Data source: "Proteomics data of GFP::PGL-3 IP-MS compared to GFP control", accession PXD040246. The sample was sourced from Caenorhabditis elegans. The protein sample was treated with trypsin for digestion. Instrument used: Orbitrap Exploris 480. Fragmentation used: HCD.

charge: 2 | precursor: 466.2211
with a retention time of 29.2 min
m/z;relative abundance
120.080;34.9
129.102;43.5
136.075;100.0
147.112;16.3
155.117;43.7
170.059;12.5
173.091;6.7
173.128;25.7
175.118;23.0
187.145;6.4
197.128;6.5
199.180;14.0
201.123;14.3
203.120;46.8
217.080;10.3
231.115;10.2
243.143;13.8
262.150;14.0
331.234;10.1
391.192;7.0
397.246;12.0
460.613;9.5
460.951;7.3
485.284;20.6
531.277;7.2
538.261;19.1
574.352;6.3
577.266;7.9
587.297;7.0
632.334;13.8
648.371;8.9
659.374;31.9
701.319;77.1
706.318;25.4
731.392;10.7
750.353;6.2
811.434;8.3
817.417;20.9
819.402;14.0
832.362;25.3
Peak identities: 175.12 [y1], 262.15 [y2], 391.19 [y3], 538.26 [y4], 701.32 [y5], 832.36 [y6], 231.12 [b2], 203.12 [a2], 217.08 [int. ES], 120.08 [F immonium], 136.08 [Y immonium]
Call: VMYFESR 99%
PTMs: none | Molecular formula: C42H62N10O12S | Calculated mass: 930.4269 Da | Error: +0.8 ppm | Matched intensity: 46% | Backbone bonds with an ion: 6 of 6 | Protein: Ribosome biogenesis protein BRX1 homolog (K12H4.3, P34524) | Species: Caenorhabditis elegans | Neutral mass: 930.428 Da | Order not fixed by the main ion series: none